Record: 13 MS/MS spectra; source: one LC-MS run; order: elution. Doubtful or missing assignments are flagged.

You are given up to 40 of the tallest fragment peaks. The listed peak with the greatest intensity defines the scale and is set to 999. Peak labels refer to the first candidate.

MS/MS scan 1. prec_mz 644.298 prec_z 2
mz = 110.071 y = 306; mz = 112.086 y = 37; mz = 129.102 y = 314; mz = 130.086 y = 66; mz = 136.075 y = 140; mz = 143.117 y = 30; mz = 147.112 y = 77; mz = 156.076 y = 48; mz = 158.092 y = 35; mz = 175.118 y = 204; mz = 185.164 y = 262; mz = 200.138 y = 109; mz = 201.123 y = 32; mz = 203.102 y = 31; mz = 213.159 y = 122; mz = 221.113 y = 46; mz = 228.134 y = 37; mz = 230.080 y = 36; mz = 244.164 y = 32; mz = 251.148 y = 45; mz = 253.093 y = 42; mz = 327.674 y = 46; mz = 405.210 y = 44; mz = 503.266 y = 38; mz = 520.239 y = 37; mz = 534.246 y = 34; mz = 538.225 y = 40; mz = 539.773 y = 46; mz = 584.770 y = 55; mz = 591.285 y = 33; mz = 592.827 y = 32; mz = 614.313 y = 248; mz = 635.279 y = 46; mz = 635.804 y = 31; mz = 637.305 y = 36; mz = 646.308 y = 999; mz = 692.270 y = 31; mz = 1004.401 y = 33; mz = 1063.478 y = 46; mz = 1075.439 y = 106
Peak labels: 221.11 (y2+), 1004.40 (y9+), 1075.44 (y10+), 538.23 (y10++), 213.16 (b2+), 534.25 (b10++), 584.77 (b11++), 203.10 (y2-H2O+), 185.16 (a2+), 110.07 (H immonium), 136.08 (Y immonium)
Suggested sequence: IVASSHDHGYTT
Chance of being right: 65%
Close rivals: none

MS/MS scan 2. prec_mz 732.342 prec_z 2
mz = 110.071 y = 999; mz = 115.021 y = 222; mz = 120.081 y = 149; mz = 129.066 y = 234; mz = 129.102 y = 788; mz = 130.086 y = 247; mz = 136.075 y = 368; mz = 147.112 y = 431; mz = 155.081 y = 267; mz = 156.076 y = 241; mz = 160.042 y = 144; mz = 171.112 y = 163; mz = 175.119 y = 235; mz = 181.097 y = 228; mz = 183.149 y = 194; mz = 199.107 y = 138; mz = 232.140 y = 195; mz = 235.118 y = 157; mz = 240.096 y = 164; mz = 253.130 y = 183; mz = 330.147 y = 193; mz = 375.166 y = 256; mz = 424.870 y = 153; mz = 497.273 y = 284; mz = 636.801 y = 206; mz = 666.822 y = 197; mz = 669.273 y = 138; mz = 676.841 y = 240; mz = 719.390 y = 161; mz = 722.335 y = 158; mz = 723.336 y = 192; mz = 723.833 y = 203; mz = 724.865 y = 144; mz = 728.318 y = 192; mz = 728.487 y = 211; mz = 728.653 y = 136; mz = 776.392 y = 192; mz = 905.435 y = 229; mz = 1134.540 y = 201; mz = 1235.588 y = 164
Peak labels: 147.11 (y1+), 776.39 (y7+), 905.44 (y8+), 1134.54 (y10+), 1235.59 (y11+), 666.82 (y12++), 330.15 (b3+), 129.10 (y1-H2O+), 130.09 (y1-NH3+), 723.34 (p-H2O++), 723.83 (p-NH3++), 120.08 (F immonium)
Suggested sequence: MPTTQETD[Dehydrated]GFQVK
Chance of being right: 45%
Close rivals: MPTTQET[Dehydrated]DGFQVK 40%
The fragments leave the site open.

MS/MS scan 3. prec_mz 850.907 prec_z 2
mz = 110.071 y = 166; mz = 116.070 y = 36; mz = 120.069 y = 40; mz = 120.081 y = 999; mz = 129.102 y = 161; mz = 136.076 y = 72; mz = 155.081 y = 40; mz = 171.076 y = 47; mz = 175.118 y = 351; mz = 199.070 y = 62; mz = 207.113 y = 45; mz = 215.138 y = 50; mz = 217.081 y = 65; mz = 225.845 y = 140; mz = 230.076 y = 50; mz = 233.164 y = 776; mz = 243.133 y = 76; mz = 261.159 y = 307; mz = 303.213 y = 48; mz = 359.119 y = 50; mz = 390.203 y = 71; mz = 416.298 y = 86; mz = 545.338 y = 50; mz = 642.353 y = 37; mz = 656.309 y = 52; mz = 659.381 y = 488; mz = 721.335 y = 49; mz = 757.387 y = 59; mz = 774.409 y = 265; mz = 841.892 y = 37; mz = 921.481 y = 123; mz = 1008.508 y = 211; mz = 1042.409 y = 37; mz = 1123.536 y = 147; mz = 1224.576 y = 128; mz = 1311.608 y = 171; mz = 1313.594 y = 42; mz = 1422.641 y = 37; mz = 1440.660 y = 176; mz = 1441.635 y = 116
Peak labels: 175.12 (y1+), 303.21 (y2+), 416.30 (y3+), 545.34 (y4+), 659.38 (y5+), 774.41 (y6+), 921.48 (y7+), 1008.51 (y8+), 1123.54 (y9+), 1224.58 (y10+), 1311.61 (y11+), 656.31 (y11++), 1440.66 (y12+), 261.16 (b2+), 390.20 (b3+), 642.35 (y5-NH3+), 757.39 (y6-NH3+), 1422.64 (y12-H2O+), 233.16 (a2+), 841.89 (p-H2O++), 199.07 (internal ES-H2O), 215.14 (internal LE-CO), 217.08 (internal ES), 230.08 (internal N[Deamidated]N), 243.13 (internal LE), 359.12 (internal N[Deamidated]NE), 120.08 (F immonium)
Suggested sequence: FLESTDSFN[Deamidated]NELKR
Chance of being right: 98%
Close rivals: none
Monoisotopic mass: 1699.8053 Da | Share of listed intensity explained: 83% | Cleavages seen: 12 of 13

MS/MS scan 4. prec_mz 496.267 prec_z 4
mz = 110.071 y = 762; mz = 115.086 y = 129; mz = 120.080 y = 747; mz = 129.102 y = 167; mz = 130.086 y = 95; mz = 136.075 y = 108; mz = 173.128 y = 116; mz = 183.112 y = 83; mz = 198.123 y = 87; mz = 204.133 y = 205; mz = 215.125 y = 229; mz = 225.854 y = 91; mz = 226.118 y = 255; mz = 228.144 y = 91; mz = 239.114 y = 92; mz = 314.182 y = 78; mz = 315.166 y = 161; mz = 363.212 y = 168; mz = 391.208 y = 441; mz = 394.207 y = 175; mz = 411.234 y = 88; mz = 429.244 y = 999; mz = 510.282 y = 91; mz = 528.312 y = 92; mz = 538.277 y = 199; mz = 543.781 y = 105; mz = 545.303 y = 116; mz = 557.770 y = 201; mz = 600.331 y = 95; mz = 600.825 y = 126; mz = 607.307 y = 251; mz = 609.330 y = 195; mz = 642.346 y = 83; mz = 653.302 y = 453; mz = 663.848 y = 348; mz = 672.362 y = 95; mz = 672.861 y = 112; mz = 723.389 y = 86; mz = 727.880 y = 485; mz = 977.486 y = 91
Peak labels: none
Suggested sequence: unidentified

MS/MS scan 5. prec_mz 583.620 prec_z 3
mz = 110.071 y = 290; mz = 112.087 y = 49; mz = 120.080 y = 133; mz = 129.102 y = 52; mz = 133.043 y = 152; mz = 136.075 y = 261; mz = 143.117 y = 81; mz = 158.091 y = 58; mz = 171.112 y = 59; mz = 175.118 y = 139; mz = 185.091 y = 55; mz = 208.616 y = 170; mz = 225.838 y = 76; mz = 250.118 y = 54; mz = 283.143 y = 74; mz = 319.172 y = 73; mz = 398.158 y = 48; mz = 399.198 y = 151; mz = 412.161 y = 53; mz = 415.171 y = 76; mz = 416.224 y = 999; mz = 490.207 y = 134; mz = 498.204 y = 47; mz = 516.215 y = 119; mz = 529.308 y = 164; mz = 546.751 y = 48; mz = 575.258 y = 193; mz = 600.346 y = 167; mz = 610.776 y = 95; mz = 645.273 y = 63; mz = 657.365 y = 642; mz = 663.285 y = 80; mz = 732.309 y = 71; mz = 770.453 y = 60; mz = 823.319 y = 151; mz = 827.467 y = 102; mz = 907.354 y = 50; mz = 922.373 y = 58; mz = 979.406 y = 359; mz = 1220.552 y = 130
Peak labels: 175.12 (y1+), 319.17 (y3+), 416.22 (y4+), 208.62 (y4++), 529.31 (y5+), 600.35 (y6+), 657.37 (y7+), 770.45 (y8+), 827.47 (y9+), 415.17 (b3+), 516.22 (b4+), 663.29 (b5+), 823.32 (b6+), 412.16 (b6++), 979.41 (b8+), 490.21 (b8++), 546.75 (b9++), 575.26 (b10++), 1220.55 (b11+), 610.78 (b11++), 158.09 (y1-NH3+), 399.20 (y4-NH3+), 498.20 (b4-H2O+), 645.27 (b5-H2O+), 250.12 (a2+), 143.12 (internal GL-CO), 171.11 (internal GL), 185.09 (internal PS), 110.07 (H immonium), 112.09 (R-NH3 immonium), 120.08 (F immonium), 133.04 (C(cam) immonium), 136.08 (Y immonium)
Suggested sequence: [Carbamidomethyl]-GYHTFC[Carbamidomethyl]VGLGAIPSGR
Chance of being right: 45%
Close rivals: GYH[Carbamidomethyl]TFC[Carbamidomethyl]VGLGAIPSGR 30%
The fragments leave the site open.

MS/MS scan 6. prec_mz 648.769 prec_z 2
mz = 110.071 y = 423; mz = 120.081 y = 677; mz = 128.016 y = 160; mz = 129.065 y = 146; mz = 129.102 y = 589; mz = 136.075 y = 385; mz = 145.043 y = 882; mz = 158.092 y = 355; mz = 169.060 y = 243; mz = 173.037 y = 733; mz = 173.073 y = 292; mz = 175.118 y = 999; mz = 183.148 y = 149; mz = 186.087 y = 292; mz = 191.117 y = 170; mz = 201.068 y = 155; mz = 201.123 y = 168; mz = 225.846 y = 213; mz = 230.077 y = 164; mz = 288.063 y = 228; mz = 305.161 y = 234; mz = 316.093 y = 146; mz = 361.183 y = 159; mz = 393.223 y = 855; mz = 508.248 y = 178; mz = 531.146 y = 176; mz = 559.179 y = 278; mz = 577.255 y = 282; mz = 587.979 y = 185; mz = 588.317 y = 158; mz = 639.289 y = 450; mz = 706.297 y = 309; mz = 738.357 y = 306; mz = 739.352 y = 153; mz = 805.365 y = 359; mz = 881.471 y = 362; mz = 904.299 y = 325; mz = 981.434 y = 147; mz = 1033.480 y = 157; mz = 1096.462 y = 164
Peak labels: none
Suggested sequence: none found

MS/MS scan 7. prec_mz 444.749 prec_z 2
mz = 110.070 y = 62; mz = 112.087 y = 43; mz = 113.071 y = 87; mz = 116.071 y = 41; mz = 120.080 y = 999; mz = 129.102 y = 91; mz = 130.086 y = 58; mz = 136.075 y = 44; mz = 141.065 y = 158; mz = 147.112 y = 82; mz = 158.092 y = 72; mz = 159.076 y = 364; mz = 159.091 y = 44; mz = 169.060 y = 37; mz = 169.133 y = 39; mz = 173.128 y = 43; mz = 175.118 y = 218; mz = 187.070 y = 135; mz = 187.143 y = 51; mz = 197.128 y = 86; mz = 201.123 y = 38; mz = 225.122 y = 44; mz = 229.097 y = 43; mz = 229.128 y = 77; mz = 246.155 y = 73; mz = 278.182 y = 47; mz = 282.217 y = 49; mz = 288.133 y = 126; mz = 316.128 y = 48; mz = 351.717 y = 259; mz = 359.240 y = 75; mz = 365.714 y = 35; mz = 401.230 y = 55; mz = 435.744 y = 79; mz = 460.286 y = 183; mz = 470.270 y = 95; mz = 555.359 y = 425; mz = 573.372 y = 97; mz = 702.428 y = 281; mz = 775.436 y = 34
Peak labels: none
Suggested sequence: no peptide assigned

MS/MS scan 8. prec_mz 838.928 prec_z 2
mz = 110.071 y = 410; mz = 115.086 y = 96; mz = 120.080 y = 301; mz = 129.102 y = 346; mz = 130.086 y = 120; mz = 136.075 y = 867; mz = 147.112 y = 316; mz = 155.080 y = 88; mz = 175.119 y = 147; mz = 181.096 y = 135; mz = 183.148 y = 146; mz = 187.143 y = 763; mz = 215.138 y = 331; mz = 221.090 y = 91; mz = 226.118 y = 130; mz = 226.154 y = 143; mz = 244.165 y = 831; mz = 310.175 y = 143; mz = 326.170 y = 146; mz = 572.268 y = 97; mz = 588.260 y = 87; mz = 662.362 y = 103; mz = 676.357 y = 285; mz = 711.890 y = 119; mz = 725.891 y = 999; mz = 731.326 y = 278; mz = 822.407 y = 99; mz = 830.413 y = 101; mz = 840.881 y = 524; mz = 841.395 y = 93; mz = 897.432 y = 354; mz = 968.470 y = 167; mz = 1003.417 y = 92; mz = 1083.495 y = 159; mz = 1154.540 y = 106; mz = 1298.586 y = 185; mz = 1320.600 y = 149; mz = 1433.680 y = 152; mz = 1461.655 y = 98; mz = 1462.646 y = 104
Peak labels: 147.11 (y1+), 244.17 (y2+), 1003.42 (b8+), 1320.60 (b11+), 1433.68 (b12+), 129.10 (y1-H2O+), 130.09 (y1-NH3+), 226.15 (y2-H2O+), 830.41 (p-NH3++), 110.07 (H immonium), 120.08 (F immonium), 136.08 (Y immonium)
Suggested sequence: YC[Carbamidomethyl]N[Deamidated]SHLQVLGFIPK
Chance of being right: 35%
Close rivals: YC[Carbamidomethyl]NSHLQ[Deamidated]VLGFIPK 5%
The fragments leave the site open.

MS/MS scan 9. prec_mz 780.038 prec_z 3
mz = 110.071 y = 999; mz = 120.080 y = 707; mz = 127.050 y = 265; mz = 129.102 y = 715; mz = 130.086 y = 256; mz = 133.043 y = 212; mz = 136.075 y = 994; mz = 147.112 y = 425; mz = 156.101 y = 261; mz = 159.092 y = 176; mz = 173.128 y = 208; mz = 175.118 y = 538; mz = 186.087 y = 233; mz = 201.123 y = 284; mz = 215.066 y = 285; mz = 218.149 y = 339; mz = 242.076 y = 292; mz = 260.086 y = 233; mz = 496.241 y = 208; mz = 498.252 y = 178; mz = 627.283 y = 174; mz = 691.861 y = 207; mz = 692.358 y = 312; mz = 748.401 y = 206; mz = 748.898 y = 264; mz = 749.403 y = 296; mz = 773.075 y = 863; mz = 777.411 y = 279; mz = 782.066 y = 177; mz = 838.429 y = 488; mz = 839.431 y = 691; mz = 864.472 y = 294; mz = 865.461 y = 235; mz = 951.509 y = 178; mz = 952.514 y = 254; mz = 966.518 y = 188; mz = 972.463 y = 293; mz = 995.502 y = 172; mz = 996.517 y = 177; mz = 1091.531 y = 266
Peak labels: 147.11 (y1+), 218.15 (y2+), 496.24 (y4+), 972.46 (y8+), 260.09 (b2+), 627.28 (b10++), 129.10 (y1-H2O+), 130.09 (y1-NH3+), 201.12 (y2-NH3+), 242.08 (b2-H2O+), 110.07 (H immonium), 120.08 (F immonium), 136.08 (Y immonium)
Suggested sequence: [Carbamidomethyl]-DSIEKEHVEEISELFYDAK
Chance of being right: 30%
Close rivals: D[Carbamidomethyl]SIEKEHVEEISELFYDAK 5%
The fragments leave the site open.

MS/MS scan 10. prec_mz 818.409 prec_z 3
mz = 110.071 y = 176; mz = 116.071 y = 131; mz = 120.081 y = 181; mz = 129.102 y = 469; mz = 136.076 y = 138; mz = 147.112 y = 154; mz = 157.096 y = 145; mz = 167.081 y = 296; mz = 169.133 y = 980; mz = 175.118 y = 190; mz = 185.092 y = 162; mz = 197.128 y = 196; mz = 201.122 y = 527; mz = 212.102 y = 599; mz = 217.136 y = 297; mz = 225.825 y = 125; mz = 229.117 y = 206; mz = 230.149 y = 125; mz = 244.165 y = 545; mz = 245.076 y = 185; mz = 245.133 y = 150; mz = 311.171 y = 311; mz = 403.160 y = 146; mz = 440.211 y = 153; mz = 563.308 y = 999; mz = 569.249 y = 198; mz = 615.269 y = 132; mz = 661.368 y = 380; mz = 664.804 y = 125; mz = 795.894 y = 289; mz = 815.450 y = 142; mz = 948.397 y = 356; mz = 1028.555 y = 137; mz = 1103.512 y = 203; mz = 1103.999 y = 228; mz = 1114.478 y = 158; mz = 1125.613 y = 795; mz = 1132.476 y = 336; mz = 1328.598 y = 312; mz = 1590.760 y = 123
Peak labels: 147.11 (y1+), 244.17 (y2+), 815.45 (y7+), 1028.56 (y9+), 1125.61 (y10+), 563.31 (y10++), 661.37 (y12++), 229.12 (b2+), 948.40 (b8+), 1132.48 (b10+), 615.27 (b11++), 1328.60 (b12+), 664.80 (b12++), 129.10 (y1-H2O+), 1114.48 (b10-H2O+), 201.12 (a2+), 157.10 (internal PS-CO), 167.08 (internal PS-H2O), 169.13 (internal PV-CO), 185.09 (internal PS), 197.13 (internal PV), 212.10 (internal PN), 230.15 (internal TK), 245.08 (internal DE), 311.17 (internal VPN), 440.21 (internal PNVE)
Suggested sequence: DLTKDMDEPSPVPNVEEVTLPK
Chance of being right: 90%
Close rivals: none
Monoisotopic mass: 2452.2043 Da | Share of listed intensity explained: 78% | Cleavages seen: 9 of 21 | Cleavage: one end was not made by the enzyme

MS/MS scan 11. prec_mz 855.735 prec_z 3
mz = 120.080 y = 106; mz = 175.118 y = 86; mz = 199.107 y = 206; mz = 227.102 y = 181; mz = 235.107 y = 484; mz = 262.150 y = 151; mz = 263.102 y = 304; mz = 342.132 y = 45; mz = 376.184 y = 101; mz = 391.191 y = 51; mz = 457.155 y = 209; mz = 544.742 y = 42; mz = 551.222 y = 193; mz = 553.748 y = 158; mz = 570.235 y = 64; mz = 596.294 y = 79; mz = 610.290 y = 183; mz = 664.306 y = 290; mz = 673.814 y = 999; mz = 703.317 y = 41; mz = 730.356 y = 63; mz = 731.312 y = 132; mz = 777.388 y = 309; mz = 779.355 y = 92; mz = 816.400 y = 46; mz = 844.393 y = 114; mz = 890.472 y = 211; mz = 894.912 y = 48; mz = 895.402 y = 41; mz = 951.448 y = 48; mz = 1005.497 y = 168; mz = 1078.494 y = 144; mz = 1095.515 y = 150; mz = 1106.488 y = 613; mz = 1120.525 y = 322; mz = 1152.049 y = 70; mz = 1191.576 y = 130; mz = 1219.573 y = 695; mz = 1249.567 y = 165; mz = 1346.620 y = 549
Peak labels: 175.12 (y1+), 262.15 (y2+), 391.19 (y3+), 551.22 (y4+), 664.31 (y5+), 777.39 (y6+), 890.47 (y7+), 1005.50 (y8+), 1120.53 (y9+), 1249.57 (y10+), 1346.62 (y11+), 673.81 (y11++), 730.36 (y12++), 1095.52 (y18++), 1152.05 (y19++), 263.10 (b2+), 376.18 (b3+), 1106.49 (b9+), 553.75 (b9++), 1219.57 (b10+), 610.29 (b10++), 894.91 (b15++), 951.45 (b16++), 544.74 (b9-H2O++), 235.11 (a2+), 1078.49 (a9+), 1191.58 (a10+), 199.11 (internal PT), 227.10 (internal PE), 457.16 (internal PEN[Deamidated]D), 570.24 (internal PEN[Deamidated]DI), 120.08 (F immonium)
Suggested sequence: DFLSC[Carbamidomethyl]RPTEIPEN[Deamidated]DILLC[Carbamidomethyl]ESR
Chance of being right: 99%
Close rivals: none
Monoisotopic mass: 2564.1887 Da | Share of listed intensity explained: 93% | Cleavages seen: 14 of 20

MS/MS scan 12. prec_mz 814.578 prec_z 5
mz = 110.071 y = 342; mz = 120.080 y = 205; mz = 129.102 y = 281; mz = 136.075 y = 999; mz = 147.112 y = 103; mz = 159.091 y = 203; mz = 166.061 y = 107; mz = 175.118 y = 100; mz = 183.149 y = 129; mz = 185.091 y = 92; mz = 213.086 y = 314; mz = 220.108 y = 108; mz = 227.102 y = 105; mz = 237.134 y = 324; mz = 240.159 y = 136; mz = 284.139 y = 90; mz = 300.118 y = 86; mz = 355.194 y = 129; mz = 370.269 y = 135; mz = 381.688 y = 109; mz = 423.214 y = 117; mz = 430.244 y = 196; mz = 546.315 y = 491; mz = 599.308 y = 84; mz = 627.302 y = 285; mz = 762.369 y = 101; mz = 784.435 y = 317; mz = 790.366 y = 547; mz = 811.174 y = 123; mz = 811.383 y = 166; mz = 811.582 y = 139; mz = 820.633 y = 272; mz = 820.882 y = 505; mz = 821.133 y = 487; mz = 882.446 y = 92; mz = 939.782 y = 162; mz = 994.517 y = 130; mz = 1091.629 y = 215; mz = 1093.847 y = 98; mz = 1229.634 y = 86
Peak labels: 147.11 (y1+), 430.24 (y3+), 784.44 (y6+), 1091.63 (y9+), 546.32 (y9++), 882.45 (y15++), 939.78 (y24+++), 1093.85 (y28+++), 237.13 (b2+), 423.21 (b3+), 627.30 (b5+), 790.37 (b6+), 129.10 (y1-H2O+), 599.31 (a5+), 762.37 (a6+), 811.17 (p-NH3^5), 185.09 (internal PD-CO), 213.09 (internal PD), 227.10 (internal PE), 284.14 (internal PW), 300.12 (internal PDS), 110.07 (H immonium), 120.08 (F immonium), 136.08 (Y immonium), 159.09 (W immonium), 811.38 (p-NH3^5 M+1), 811.58 (p-NH3^5 M+2)
Suggested sequence: VHWGFYPDSYDTWVHSNDVDAEIEDPPIPEKPWK
Chance of being right: 90%
Close rivals: none
Monoisotopic mass: 4067.8642 Da | Share of listed intensity explained: 72% | Cleavages seen: 10 of 33 | Cleavage: one end was not made by the enzyme

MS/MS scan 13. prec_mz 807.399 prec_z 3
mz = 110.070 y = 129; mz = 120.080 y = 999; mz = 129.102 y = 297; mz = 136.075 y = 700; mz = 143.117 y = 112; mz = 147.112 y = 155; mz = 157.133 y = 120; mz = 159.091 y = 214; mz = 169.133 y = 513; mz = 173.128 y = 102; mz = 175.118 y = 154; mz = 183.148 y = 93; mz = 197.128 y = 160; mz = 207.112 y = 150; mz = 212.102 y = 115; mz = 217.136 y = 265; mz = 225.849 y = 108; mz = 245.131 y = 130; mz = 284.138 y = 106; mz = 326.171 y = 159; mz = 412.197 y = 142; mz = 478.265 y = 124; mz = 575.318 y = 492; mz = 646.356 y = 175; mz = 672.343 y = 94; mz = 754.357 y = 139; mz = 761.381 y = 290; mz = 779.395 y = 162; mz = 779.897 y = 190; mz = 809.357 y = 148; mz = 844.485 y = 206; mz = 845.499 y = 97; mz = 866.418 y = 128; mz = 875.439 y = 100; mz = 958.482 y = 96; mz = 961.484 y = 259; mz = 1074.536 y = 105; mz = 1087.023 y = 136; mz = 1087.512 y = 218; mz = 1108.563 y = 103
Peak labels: 147.11 (y1+), 478.27 (y4+), 575.32 (y5+), 646.36 (y6+), 761.38 (y7+), 1108.56 (y10+), 129.10 (y1-H2O+), 157.13 (a2+), 212.10 (internal PN), 284.14 (internal PW), 412.20 (internal PWQ), 120.08 (F immonium), 136.08 (Y immonium), 159.09 (W immonium)
Suggested sequence: ALPWQLNDPNYFSIDAPPSFK
Chance of being right: 90%
Close rivals: none
Monoisotopic mass: 2419.1848 Da | Share of listed intensity explained: 49% | Cleavages seen: 6 of 20

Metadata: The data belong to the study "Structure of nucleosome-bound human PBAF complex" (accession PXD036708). Taxonomy: Homo sapiens. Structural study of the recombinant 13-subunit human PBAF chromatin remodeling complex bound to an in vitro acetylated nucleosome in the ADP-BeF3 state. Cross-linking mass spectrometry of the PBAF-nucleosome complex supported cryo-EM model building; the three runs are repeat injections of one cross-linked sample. The sample: strain: Expi293F; material: purified recombinant PBAF complex bound to acetylated nucleosome; treatment: DSS cross-linking with ADP-BeF3. Cleavage enzyme: trypsin. MS/MS on Q Exactive, fragmentation by HCD.